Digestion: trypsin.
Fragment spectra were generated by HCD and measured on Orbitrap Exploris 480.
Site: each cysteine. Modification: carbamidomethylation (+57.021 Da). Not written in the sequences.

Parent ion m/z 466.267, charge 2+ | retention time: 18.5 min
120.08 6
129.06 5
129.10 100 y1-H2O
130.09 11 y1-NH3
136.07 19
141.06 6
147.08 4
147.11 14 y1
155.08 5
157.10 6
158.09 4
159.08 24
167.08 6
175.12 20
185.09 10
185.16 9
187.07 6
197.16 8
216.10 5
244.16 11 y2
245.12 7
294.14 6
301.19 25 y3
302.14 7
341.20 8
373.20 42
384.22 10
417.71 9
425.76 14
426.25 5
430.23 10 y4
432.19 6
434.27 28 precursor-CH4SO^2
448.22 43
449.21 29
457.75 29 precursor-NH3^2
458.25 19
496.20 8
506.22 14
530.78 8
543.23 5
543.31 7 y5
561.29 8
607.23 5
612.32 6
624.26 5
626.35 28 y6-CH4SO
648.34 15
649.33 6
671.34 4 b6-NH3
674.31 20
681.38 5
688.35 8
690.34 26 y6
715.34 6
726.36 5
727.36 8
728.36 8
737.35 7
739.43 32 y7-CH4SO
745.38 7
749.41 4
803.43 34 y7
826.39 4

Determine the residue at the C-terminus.
K, lysine.

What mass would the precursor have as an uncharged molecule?
The calculation (m/z − 1.00728) × 2 returns 930.519 Da.

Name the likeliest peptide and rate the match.
1. KLM(ox)IEGPK: very high, 99%

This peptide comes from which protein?
Guanyl-specific ribonuclease pgl-3 (pgl-3, G5EBV6), residues 206 to 213.